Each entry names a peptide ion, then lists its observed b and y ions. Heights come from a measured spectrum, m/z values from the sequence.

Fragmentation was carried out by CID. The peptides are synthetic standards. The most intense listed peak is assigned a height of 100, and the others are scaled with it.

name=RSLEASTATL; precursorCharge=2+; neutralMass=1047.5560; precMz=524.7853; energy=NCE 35
         m/z       height        label
     233.150           22           y2
     304.187            3           y3
     357.224            1           b3
     405.234            4           y4
     408.714           11         b8++
     459.238          100         b9++
     486.267            4           b4
     492.266            9           y5
     557.304           10           b5
     563.304            3           y6
     644.336            7           b6
     745.384            7           b7
     816.421           44           b8
     917.469           13           b9
$$$$

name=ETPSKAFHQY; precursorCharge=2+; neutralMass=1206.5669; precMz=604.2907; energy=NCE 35
         m/z       height        label
     231.098            2           b2
     310.140            6           y2
     397.203            2         y6++
     440.719            4         y7++
     447.199           10           y3
     449.725            5         b8++
     489.246          100         y8++
     513.754           17         b9++
     539.769           18         y9++
     594.267            3           y4
     665.304           10           y5
     761.383            2           b7
     793.399            3           y6
     880.431           17           y7
     898.442            6           b8
     977.484           13           y8
$$$$

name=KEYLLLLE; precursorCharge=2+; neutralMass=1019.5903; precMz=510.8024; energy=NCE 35
         m/z       height        label
     148.060           10           y1
     261.145           48           y2
     374.229           40           y3
     380.734            4         b6++
     421.208            4           b3
     437.276           42         b7++
     487.313           17           y4
     534.292           18           b4
     600.397            3           y5
     647.376           66           b5
     760.460          100           b6
     763.460            3           y6
     873.544           89           b7
$$$$

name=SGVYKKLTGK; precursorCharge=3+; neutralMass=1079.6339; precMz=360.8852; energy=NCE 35
         m/z       height        label
     145.061           12           b2
     147.113            4           y1
     204.134            4           y2
     209.637            6         y4++
     244.129            9           b3
     268.147            8         b5++
     273.684            8         y5++
     305.182           21           y3
     332.195           33         b6++
     337.732           14         y6++
     388.737           41         b7++
     407.193           26           b4
     418.266           18           y4
     419.263           81         y7++
     439.261            2         b8++
     467.771           14         b9++
     468.797          100         y8++
     497.308           69         y9++
     535.287            1           b5
     546.361           11           y5
     663.382            6           b6
     674.456            6           y6
$$$$

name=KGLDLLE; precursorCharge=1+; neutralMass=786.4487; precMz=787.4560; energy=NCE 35
         m/z       height        label
     261.145            2           y2
     299.208            6           b3
     414.235           25           b4
     527.319           34           b5
     602.340            2           y5
     640.403          100           b6
     659.361            6           y6
$$$$

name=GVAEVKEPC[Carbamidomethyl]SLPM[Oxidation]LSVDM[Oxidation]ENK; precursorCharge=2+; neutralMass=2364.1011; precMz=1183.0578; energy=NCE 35
         m/z       height        label
     456.245           18           b5
     537.234           24           y4
     584.340           12           b6
     652.261           18           y5
     713.383           88           b7
     751.329           12           y6
     838.361           24           y7
     951.445           12           y8
     955.439           24        y16++
     970.466           12           b9
    1004.973           41        y17++
    1057.498           12          b10
    1069.494           12        y18++
    1105.013            6        y19++
    1110.005           12        b20++
    1154.547            6        y20++
    1170.582           76          b11
    1195.533           47          y10
    1308.617           12          y11
    1395.649            6          y12
    1414.671            6          b13
    1527.755           24          b14
    1652.733          100          y14
    1713.855           12          b16
    1781.775           29          y15
    1828.882           24          b17
    1909.870            6          y16
$$$$

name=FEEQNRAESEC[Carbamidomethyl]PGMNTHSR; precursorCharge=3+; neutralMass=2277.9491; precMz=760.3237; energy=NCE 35
         m/z       height        label
     250.632            2         y4++
     262.151            5           y2
     277.118            5           b2
     373.174            2         y6++
     399.210            7           y3
     401.685            5         y7++
     402.685            2         b6++
     406.161            2           b3
     450.211           53         y8++
     500.258           11           y4
     502.725            2         b8++
     530.227           25         y9++
     534.219            3           b4
     546.241            6         b9++
     610.763           12        b10++
     614.300           22           y5
     638.264           16        y11++
     648.262            2           b5
     690.778           22        b11++
     738.304           22        y13++
     739.304           12        b12++
     745.341           11           y6
     802.362           14           y7
     804.363            7           b6
     816.354            4        y14++
     833.335            6        b14++
     873.376           10        y15++
     875.401            6           b7
     890.357            5        b15++
     899.415          100           y8
     937.405            9        y16++
     940.881            2        b16++
    1001.926           33        y17++
    1004.443           25           b8
    1009.410            9        b17++
    1052.926            4        b18++
    1059.446           14           y9
    1066.448            5        y18++
    1091.475            6           b9
    1220.518           28          b10
    1275.521            2          y11
    1380.548           16          b11
$$$$

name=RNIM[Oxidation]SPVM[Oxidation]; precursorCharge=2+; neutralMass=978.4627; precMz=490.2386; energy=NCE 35
         m/z       height        label
     166.053           35           y1
     265.122            4           y2
     271.151            3           b2
     358.181            3         b6++
     362.174           49           y3
     384.235            8           b3
     407.716            6         b7++
     449.206           40           y4
     531.271           35           b4
     596.242            7           y5
     618.303           49           b5
     709.326            3           y6
     715.356            3           b6
     814.424          100           b7
$$$$

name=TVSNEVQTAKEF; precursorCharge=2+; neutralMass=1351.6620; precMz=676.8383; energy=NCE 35
         m/z       height        label
     201.123            7           b2
     288.155            4           b3
     295.129           16           y2
     402.198            3           b4
     411.721            2         y7++
     423.224          100           y3
     476.243            2         y8++
     494.261           34           y4
     529.777            7        b10++
     531.241           16           b5
     576.780           63        y10++
     594.299           98        b11++
     595.309           68           y5
     626.314            2        y11++
     630.309           18           b6
     723.367           39           y6
     758.368           22           b7
     822.436           29           y7
     859.416           16           b8
     930.453           68           b9
     951.478           10           y8
    1058.548           61          b10
    1065.521           10           y9
    1152.553           75          y10
    1187.590           15          b11
$$$$

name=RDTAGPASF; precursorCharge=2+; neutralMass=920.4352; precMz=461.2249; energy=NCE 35
         m/z       height        label
     166.086           52           y1
     253.118           56           y2
     272.135            1           b2
     299.651            2         b6++
     335.169           10         b7++
     373.183            5           b3
     378.685           80         b8++
     421.208           16           y4
     444.220           38           b4
     478.230           15           y5
     501.242           17           b5
     549.267            3           y6
     598.294            1           b6
     650.314            1           y7
     669.331           75           b7
     756.363          100           b8
$$$$

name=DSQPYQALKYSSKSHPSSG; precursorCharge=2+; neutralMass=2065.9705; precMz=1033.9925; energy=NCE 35
         m/z       height        label
     331.125            1           b3
     347.156           13           y4
     428.178            1           b4
     484.215            7           y5
     571.247           10           y6
     582.786            1        y11++
     591.241            4           b5
     639.328            1        y12++
     641.309            2        b11++
     674.846            3        y13++
     684.825            4        b12++
     699.342            5           y7
     719.299            2           b6
     738.876            3        y14++
     748.873            3        b13++
     786.374           10           y8
     790.337           10           b7
     792.389            4        b14++
     820.407            3        y15++
     860.918           58        b15++
     868.934           73        y16++
     873.406           20           y9
     903.421           13           b8
     909.444            5        b16++
     932.963            5        y17++
     952.961            9        b17++
     976.479          100        y18++
     996.477           14        b18++
    1036.469            4          y10
    1164.564           26          y11
    1194.579           14          b10
    1277.648           15          y12
    1281.611            4          b11
    1348.686           15          y13
    1368.643            4          b12
    1476.744            4          y14
    1496.738           16          b13
    1583.770            4          b14
    1639.807            3          y15
    1720.829           29          b15
    1736.860            7          y16
$$$$

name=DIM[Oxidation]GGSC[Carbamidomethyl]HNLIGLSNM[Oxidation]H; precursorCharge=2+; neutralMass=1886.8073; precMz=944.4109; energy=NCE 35
         m/z       height        label
     417.155            4           y3
     504.187           31           y4
     617.271            8           y5
     656.300            8        y11++
     674.293           81           y6
     728.327            4        y13++
     756.838           15        y14++
     787.377           31           y7
     830.355           23        y15++
     866.876            8        b16++
     874.318           12           b8
     886.897           38        y16++
     900.461           15           y8
     988.361           12           b9
    1014.504           12           y9
    1101.445           35          b10
    1151.563           19          y10
    1214.529          100          b11
    1271.551           12          b12
    1311.593            4          y11
    1384.635           42          b13
    1471.667            8          b14
    1512.668            8          y14
    1585.710            8          b15
    1732.745           12          b16
$$$$

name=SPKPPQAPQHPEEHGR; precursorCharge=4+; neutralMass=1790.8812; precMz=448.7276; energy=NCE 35
         m/z       height        label
     157.097            3         b3++
     175.119            2           y1
     185.092            6           b2
     232.140            2           y2
     249.625            2         y4++
     254.150            2         b5++
     287.804            3        y7+++
     313.187            2           b3
     314.146            1         y5++
     318.179           38         b6++
     353.698           41         b7++
     356.858            3       b10+++
     362.672           80         y6++
     369.199            4           y3
     386.520           11       y10+++
     389.209            2       b11+++
     410.240            5           b4
     429.206            8       y11+++
     431.202           18         y7++
     432.223            6       b12+++
     461.557            3       y12+++
     475.237            2       b13+++
     493.908           23       y13+++
     495.231            7         y8++
     498.242            4           y4
     507.293            4           b5
     520.923            7       b14+++
     534.783           17        b10++
     536.606           30       y14+++
     539.930            2       b15+++
     543.757          100         y9++
     568.957           16       y15+++
     579.276           89        y10++
     635.351           12           b6
     643.305            5        y11++
     647.831            5        b12++
     691.832            2        y12++
     706.388            8           b7
     724.337            7           y6
     740.358            6        y13++
     861.396            3           y7
$$$$